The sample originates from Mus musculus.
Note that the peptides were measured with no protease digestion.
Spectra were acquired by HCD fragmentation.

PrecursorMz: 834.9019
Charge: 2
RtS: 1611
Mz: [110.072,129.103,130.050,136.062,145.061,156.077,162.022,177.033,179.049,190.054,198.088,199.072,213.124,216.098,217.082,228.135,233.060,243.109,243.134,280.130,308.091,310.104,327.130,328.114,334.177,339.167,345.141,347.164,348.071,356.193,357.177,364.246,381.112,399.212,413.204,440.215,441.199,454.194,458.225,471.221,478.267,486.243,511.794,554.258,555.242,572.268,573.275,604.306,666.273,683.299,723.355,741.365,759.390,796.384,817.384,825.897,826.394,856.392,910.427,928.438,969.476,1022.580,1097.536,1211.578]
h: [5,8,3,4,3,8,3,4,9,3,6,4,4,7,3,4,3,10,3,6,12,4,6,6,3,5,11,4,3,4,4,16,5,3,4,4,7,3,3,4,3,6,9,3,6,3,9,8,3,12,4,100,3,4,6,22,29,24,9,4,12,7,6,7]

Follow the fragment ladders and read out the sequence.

The precursor is at m/z 834.9019, its charge is 2+, and its neutral mass is 1667.789 Da.

y ions read from the C-terminal end; the starting point is water plus a proton (19.018):
y1 156.077: +137.059 = H
y2 243.109: +87.032 = S
y3 399.212: +156.103 = R
y4 486.243: +87.031 = S
y5 573.275: +87.032 = S
y7 741.365: +168.090 = a gap that fits A + P (order open)
y8 856.392: +115.027 = D
y9 969.476: +113.084 = L/I
y10 1097.536: +128.060 = Q
y11 1211.578: +114.042 = N
Taking the last y ion from MH+ leaves 457.22 = a gap, left open

b ladder, read from the N-terminal end, beginning with a proton (1.007):
b2 216.098: +215.091 = a gap that fits N + T, or Q + S (order open)
b3 345.141: +129.043 = E
b4 458.225: +113.084 = L/I
b5 572.268: +114.043 = N
b? 928.438: +356.170 = a gap, left open

Partial sequence: [215.091 Da]ELNQLD[168.090 Da]SSRSH. Read L as L or I.

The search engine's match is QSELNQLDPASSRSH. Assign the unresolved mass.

Gap 215.091 -> QS (215.091)
Gap 168.090 -> PA (168.090)
The peptide's calculated mass is 1667.786 Da.

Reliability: 99%
Identified fragments: y7 741.365 | precursor-NH3++ 826.394 | y8 856.392 | precursor-H2O++ 825.897 | b6-NH3 683.299 | y9 969.476 | b3 345.141 | y2 243.109 | b8-H2O 910.427 | y5 573.275 | y1 156.077 | b2 216.098 | y11 1211.578 | b4-NH3 441.199 | b2-H2O 198.088 | b3-H2O 327.130 | y4 486.243 | b5-NH3 555.242 | b3-NH3 328.114 | y10 1097.536 | int. ELN-H2O 339.167 | immonium H 110.072 | b7-NH3 796.384 | y7-H2O 723.355 | b4-H2O 440.215 | int. LNQ 356.193 | int. LN 228.135 | b2-NH3 199.072 | b8 928.438 | int. ELN 357.177 | int. NQLD 471.221 | b4 458.225 | b5 572.268 | b5-H2O 554.258 | int. EL 243.134 | y3 399.212 | int. SE 217.082